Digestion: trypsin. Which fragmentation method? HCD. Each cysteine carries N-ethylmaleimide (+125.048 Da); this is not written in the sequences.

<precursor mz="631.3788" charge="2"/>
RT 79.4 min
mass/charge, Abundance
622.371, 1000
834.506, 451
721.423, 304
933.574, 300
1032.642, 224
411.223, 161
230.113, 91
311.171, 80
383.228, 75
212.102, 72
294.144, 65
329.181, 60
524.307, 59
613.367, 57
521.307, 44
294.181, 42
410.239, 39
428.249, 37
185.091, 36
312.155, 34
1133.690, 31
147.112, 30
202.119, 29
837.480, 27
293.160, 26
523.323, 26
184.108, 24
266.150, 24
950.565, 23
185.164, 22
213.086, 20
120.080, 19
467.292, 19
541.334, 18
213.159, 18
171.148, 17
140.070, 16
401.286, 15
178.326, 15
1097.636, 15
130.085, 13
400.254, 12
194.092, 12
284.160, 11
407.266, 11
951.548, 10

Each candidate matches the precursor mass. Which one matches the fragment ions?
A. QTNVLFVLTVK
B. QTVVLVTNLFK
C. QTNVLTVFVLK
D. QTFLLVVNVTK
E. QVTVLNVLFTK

Select B (QTVVLVTNLFK).

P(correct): 0.99
Fragment assignments:
y1	147.112
y2	294.181
y3	407.266
y4	521.307
y6	721.423
y7	834.506
y8	933.574
y8 2+	467.292
y9	1032.642
y10	1133.690
b2	230.113
b3	329.181
b4	428.249
b5	541.334
y1-NH3	130.085
b2-H2O	212.102
b2-NH3	213.086
b3-H2O	311.171
b3-NH3	312.155
b4-H2O	410.239
b4-NH3	411.223
b5-H2O	523.323
b5-NH3	524.307
b8-H2O	837.480
b9-H2O	950.565
b9-NH3	951.548
b10-H2O	1097.636
a2	202.119
a4	400.254
p-H2O 2+	622.371
int VL-CO	185.164
int VL	213.159
immonium F	120.080